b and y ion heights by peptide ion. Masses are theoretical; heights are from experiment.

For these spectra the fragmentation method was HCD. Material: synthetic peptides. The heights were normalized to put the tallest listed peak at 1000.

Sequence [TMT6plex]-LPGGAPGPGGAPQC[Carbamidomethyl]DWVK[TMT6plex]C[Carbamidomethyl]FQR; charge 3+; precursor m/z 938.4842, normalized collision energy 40
1. 175.119(260) [y1]
2. 303.178(50) [y2]
3. 343.254(1000) [b1]
4. 440.307(30) [b2]
5. 450.246(70) [y3]
6. 484.271(30) [y5++]
7. 497.328(60) [b3]
8. 533.805(30) [y6++]
9. 554.350(310) [b4]
10. 610.277(150) [y4]
11. 625.387(590) [b5]
12. 626.845(230) [y7++]
13. 684.358(10) [y8++]
14. 764.374(20) [y9++]
15. 779.461(190) [b7]
16. 876.929(230) [y11++]
17. 912.448(30) [y12++]
18. 933.536(30) [b9]
19. 940.958(20) [y13++]
20. 967.534(160) [y5]
21. 969.469(50) [y14++]
22. 990.557(80) [b10]
23. 1017.996(80) [y15++]
24. 1046.506(80) [y16++]
25. 1061.594(90) [b11]
26. 1066.603(80) [y6]
27. 1095.033(110) [y17++]
28. 1252.682(290) [y7]
29. 1367.709(50) [y8]
30. 1527.740(40) [y9]
31. 1655.798(20) [y10]
32. 1752.851(110) [y11]

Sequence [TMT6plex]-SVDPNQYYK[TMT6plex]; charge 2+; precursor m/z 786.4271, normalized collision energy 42
1. 317.202(390) [b1]
2. 376.276(370) [y1]
3. 416.271(160) [b2]
4. 531.298(1000) [b3]
5. 539.339(240) [y2]
6. 702.402(140) [y3]
7. 742.393(100) [b5]
8. 830.461(40) [y4]
9. 870.452(90) [b6]
10. 944.504(70) [y5]
11. 1033.515(50) [b7]
12. 1041.557(230) [y6]

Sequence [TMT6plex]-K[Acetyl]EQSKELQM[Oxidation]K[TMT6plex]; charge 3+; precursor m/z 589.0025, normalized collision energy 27
1. 262.159(40) [y2++]
2. 326.189(170) [y3++]
3. 376.276(630) [y1]
4. 382.731(120) [y4++]
5. 436.756(330) [b5++]
6. 501.277(770) [b6++]
7. 523.311(800) [y2]
8. 557.819(730) [b7++]
9. 621.848(250) [b8++]
10. 651.370(1000) [y3]
11. 695.366(70) [b9++]
12. 764.454(280) [y4]
13. 893.496(180) [y5]
14. 1001.547(50) [b6]

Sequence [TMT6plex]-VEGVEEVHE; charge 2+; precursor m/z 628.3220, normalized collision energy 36
1. 285.119(1000) [y2]
2. 329.239(90) [b1]
3. 384.188(100) [y3]
4. 458.281(80) [b2]
5. 513.230(20) [y4]
6. 515.303(60) [b3]
7. 554.795(90) [b8++]
8. 614.371(130) [b4]
9. 743.414(170) [b5]
10. 872.456(500) [b6]
11. 971.525(260) [b7]

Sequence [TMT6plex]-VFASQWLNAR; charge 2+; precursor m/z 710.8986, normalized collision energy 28
1. 175.119(300) [y1]
2. 246.156(130) [y2]
3. 329.239(1000) [b1]
4. 360.199(70) [y3]
5. 473.283(60) [y4]
6. 476.307(310) [b2]
7. 547.344(220) [b3]
8. 634.376(140) [b4]
9. 659.362(90) [y5]
10. 762.435(370) [b5]
11. 787.421(90) [y6]
12. 874.453(160) [y7]
13. 945.490(240) [y8]
14. 948.514(220) [b6]
15. 1061.598(130) [b7]
16. 1092.558(700) [y9]
17. 1175.641(80) [b8]
18. 1246.678(110) [b9]

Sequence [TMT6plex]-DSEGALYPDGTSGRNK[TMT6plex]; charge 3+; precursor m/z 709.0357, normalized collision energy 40
1. 345.197(270) [b1]
2. 352.224(20) [y4++]
3. 376.276(150) [y1]
4. 395.740(30) [y5++]
5. 432.229(120) [b2]
6. 446.264(10) [y6++]
7. 474.775(780) [y7++]
8. 490.319(190) [y2]
9. 532.288(10) [y8++]
10. 561.272(200) [b3]
11. 580.815(160) [y9++]
12. 618.293(430) [b4]
13. 662.346(150) [y10++]
14. 689.330(1000) [b5]
15. 718.888(10) [y11++]
16. 782.918(20) [y13++]
17. 802.414(580) [b6]
18. 818.394(20) [b14++]
19. 847.439(10) [y14++]
20. 890.955(20) [y15++]
21. 948.542(240) [y7]
22. 965.478(180) [b7]
23. 1063.569(50) [y8]
24. 1160.622(290) [y9]
25. 1177.557(80) [b9]
26. 1323.685(60) [y10]
27. 1436.770(20) [y11]

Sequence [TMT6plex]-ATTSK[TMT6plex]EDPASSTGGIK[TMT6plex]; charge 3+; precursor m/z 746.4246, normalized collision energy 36
1. 301.207(30) [b1]
2. 376.276(100) [y1]
3. 402.255(10) [b2]
4. 474.300(20) [b5++]
5. 489.360(10) [y2]
6. 538.821(30) [b6++]
7. 546.381(20) [y3]
8. 596.335(1000) [b7++]
9. 603.403(50) [y4]
10. 680.380(40) [b9++]
11. 704.450(30) [y5]
12. 723.896(20) [b10++]
13. 767.412(10) [b11++]
14. 791.482(30) [y6]
15. 846.446(10) [b13++]
16. 874.957(20) [b14++]
17. 878.514(50) [y7]
18. 918.509(20) [y14++]
19. 931.499(20) [b15++]
20. 949.552(10) [y8]
21. 969.033(20) [y15++]
22. 1046.604(420) [y9]
23. 1161.631(10) [y10]
24. 1191.662(50) [b7]